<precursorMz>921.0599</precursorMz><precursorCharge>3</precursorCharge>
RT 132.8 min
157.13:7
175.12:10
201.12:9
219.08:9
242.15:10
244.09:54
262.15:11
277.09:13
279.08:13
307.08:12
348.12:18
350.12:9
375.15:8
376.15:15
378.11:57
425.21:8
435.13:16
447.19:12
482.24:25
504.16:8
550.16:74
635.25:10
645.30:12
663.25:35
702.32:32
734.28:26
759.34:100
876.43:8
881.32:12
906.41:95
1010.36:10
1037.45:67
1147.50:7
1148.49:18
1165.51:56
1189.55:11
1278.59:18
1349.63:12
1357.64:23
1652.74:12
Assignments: y1 +R = 175.12 | y2 +S = 262.15 | y3 +Y = 425.21 | y4 +G = 482.24 | y5 +Y = 645.30 | y6 +G = 702.32 | y7 +G = 759.34 | y8 +F = 906.41 | y9 +M = 1037.45 | y10 +Q = 1165.51 | y11 +I = 1278.59 | y12 +A = 1349.63 | y15 +SSE = 1652.74 | b2 +C[Pyro-carbamidomethyl]Y = 307.08 | b3 +A = 378.11 | b4 +G = 435.13 | b5 +D = 550.16 | b6 +I = 663.25 | b7 +A = 734.28 | b8 +M[Oxidation] = 881.32 | b9 +E = 1010.36 | y10-H2O = 1147.50 | y10-NH3 = 1148.49 | a2 = 279.08 | a3 = 350.12 | a6 = 635.25 | internal AM[Oxidation] = 219.08 | internal IQ = 242.15 | internal AGD = 244.09 | internal M[Oxidation]E = 277.09 | internal AM[Oxidation]E = 348.12 | internal SSEA = 375.15 | internal M[Oxidation]EV = 376.15 | internal DIAM[Oxidation] = 447.19
Ranking:
  C[Pyro-carbamidomethyl]YAGDIAM[Oxidation]EVSSEAIQMFGGYGYSR - moderate, 75%

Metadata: The biological material was derived from Fusobacterium nucleatum subsp. nucleatum ATCC 23726. Sample conditions: strain: ATCC 23726; material: cells; genome: NZ_CP028109.1. The protein sample was treated with trypsin for digestion. Measured on Orbitrap Fusion (HCD).